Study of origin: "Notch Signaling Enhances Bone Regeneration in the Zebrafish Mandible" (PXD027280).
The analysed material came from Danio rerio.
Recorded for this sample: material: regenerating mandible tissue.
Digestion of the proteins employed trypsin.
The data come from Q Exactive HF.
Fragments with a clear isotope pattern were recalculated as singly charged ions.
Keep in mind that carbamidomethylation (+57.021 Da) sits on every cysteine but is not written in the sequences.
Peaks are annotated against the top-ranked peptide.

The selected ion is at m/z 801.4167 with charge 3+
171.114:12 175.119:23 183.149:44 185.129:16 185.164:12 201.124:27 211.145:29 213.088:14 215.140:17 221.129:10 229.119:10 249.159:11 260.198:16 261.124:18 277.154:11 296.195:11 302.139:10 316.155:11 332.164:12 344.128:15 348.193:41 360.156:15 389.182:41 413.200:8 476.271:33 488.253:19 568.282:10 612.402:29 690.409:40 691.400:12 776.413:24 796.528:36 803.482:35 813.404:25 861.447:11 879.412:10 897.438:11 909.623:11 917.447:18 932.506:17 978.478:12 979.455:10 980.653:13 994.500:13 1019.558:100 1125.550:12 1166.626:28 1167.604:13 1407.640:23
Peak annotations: b2 185.129, y2 260.198, b3 348.193, int(PDF) 360.156, int(SDLP) 413.200, y4 476.271, y6 690.409, b7 776.413, y7 803.482, y15-H2O++ 861.447, y9 1019.558, y10 1166.626
Proposed sequence: ALYLSDLPDFTFSEITLSEIK [0.90]
Mods: none
Molecular formula: C112H172N22O36
Calculated mass: 2401.2305 Da
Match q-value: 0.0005
Organism: Danio rerio